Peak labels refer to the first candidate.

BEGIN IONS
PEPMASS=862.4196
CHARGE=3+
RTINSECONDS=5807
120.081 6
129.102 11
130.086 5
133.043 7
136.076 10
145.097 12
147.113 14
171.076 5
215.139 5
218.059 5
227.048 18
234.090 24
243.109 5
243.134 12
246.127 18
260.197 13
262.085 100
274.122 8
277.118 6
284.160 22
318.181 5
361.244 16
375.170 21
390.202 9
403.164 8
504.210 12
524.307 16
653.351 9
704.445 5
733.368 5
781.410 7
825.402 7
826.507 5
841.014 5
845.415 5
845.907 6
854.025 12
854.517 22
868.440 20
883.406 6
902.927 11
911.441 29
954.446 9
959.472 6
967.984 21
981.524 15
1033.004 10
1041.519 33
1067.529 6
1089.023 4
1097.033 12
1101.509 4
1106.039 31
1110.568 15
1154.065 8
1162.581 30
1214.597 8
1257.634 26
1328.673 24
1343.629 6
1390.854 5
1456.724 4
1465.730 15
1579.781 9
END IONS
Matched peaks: 120.081 [imm F], 129.102 [y1-H2O], 130.086 [y1-NH3], 133.043 [imm C(cam)], 136.076 [imm Y], 147.113 [y1], 215.139 [int(TL)], 234.090 [a2], 243.109 [int(NQ)], 243.134 [int(LE)], 246.127 [int(C[Carbamidomethyl]L-CO)], 260.197 [y2], 262.085 [b2], 274.122 [int(C[Carbamidomethyl]L)], 277.118 [int(EF)], 361.244 [y3], 375.170 [b3], 390.202 [int(LEF)], 403.164 [int(C[Carbamidomethyl]LE)], 504.210 [b4], 524.307 [y4], 653.351 [y5], 733.368 [y12(2+)], 781.410 [y6], 845.415 [y14-H2O(2+)], 845.907 [y14-NH3(2+)], 868.440 [y7], 902.927 [b15(2+)], 911.441 [y15(2+)], 959.472 [y16-NH3(2+)], 967.984 [y16(2+)], 981.524 [y8], 1033.004 [y17-NH3(2+)], 1041.519 [y17(2+)], 1097.033 [y18-H2O(2+)], 1106.039 [y18(2+)], 1110.568 [y9], 1154.065 [y19-NH3(2+)], 1162.581 [y19(2+)], 1257.634 [y10], 1328.673 [y11], 1465.730 [y12], 1579.781 [y13]
Suggested sequence: TC[Carbamidomethyl]LEFLNQNHAFELSQEYTLK (confidence 0.99)
Modifications: carbamidomethylation on C2; Chemical formula: C115H173N29O37S; Calculated monoisotopic mass: 2584.2268 Da; Precursor error: +3.9 ppm; Share of listed intensity explained: 79%; Cleavages seen: 18 of 20; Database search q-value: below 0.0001; Order not fixed by the main ion series: T1-C2, N7-Q8

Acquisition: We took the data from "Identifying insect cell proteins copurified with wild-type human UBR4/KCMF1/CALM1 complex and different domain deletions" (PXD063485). The specimen is from Trichoplusia ni. Conditions of this sample: strain: High Five cells; material: purified recombinant human UBR4/KCMF1/CALM1 complex with copurified insect proteins; extract: HisTrap affinity and size-exclusion purification. Digestion enzyme: trypsin. Instrument and fragmentation method: Orbitrap Exploris 480, HCD.